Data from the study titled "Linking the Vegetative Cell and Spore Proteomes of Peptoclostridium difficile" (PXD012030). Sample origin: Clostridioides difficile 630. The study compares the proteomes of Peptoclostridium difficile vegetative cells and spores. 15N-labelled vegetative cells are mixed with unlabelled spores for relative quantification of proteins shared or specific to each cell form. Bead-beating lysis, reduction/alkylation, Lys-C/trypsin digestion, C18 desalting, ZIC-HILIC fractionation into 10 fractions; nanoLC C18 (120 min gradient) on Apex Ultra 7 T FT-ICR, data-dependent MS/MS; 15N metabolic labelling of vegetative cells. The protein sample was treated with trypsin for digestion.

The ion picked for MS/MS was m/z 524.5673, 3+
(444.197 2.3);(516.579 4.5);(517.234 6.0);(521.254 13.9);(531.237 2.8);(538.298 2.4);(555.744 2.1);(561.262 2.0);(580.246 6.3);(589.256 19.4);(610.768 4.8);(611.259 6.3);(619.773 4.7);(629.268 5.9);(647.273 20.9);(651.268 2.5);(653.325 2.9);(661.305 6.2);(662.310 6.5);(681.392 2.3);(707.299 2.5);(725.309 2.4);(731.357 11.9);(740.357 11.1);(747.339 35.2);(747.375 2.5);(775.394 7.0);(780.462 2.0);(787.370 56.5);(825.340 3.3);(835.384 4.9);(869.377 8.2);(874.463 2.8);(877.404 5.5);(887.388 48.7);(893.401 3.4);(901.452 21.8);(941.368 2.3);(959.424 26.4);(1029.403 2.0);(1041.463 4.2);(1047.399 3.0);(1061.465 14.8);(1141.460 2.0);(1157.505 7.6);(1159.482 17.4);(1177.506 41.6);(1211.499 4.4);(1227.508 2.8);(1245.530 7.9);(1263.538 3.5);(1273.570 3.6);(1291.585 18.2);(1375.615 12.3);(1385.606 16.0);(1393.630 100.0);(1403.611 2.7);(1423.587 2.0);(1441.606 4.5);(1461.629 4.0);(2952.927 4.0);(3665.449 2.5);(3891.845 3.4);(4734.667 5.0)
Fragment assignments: 444.20: b3-18, 555.74: y8^2, 610.77: y9-18^2, 611.26: y9-17^2, 619.77: y9^2, 707.30: y5-18, 725.31: y5, 1385.61: y10
Best candidate: WFQNDREEYER
Certainty: 0.90
Other candidates: -
Mods: none; Elemental formula: C69H94N20O23; Explained intensity: 6%; Bonds covered: 4 of 10; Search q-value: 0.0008; From protein: Uncharacterized protein (CD630_15810, Q186D6); Protein's organism: Clostridioides difficile; Observed mass: 1570.680 Da